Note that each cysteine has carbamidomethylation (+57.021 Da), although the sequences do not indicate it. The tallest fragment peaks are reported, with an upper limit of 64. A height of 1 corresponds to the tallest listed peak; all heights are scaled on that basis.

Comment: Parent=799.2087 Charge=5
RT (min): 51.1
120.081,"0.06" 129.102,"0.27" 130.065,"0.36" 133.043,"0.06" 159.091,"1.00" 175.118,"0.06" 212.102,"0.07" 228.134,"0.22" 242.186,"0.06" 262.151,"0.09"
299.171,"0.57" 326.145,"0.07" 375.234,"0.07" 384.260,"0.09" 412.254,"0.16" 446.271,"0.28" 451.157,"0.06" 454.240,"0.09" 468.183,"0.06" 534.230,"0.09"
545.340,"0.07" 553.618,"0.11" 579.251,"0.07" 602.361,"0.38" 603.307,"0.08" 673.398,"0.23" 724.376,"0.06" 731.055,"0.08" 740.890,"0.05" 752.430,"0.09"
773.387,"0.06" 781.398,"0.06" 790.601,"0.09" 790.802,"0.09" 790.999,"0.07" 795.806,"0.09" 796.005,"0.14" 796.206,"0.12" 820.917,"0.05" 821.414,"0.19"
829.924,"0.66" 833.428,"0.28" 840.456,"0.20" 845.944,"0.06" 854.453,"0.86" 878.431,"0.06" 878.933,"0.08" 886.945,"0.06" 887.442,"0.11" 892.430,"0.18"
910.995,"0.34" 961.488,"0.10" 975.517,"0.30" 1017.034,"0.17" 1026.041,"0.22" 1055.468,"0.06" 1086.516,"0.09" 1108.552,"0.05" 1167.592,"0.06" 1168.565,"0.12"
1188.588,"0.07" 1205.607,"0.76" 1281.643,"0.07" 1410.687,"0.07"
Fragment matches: 120.081 (imm(F)), 133.043 (imm(C(cam))), 159.091 (imm(W)), 175.118 (y1), 212.102 (int(PN)), 228.134 (b2), 242.186 (int(LK)), 262.151 (y2), 299.171 (b3), 326.145 (int(PNN)), 375.234 (y3), 384.260 (a4), 412.254 (b4), 446.271 (y4), 454.240 (int(PNNK)), 545.340 (y5), 553.618 (y15+++), 602.361 (y6), 603.307 (y11++), 673.398 (y7), 724.376 (y13++), 740.890 (b13++), 752.430 (b7), 781.398 (y14++), 795.806 (prec-NH3^5), 796.005 (prec-NH3^5 isotope), 796.206 (prec-NH3^5 2nd isotope), 820.917 (y15-H2O++), 821.414 (y15-NH3++), 829.924 (y15++), 833.428 (y8), 845.944 (b16-NH3++), 854.453 (b16++), 878.431 (y16++), 878.933 (y16++ isotope), 910.995 (b17++), 961.488 (y9), 975.517 (b18++), 1017.034 (b19-H2O++), 1026.041 (b19++), 1086.516 (y19++), 1108.552 (y10), 1167.592 (b21++), 1188.588 (y11-NH3), 1205.607 (y11)
ID: LNALKPDNRIESEGGLIETWN(-nh3)PNNKPFQCAGVALSR
Match confidence: favoured

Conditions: Sample details: organism: Glycine max; material: soybean protein isolate; extract: alkaline extraction, acid precipitation, soluble at pH 7.2, ultrafiltration 3 kDa. Proteins were digested with trypsin. These are HCD spectra acquired on Orbitrap Exploris 480.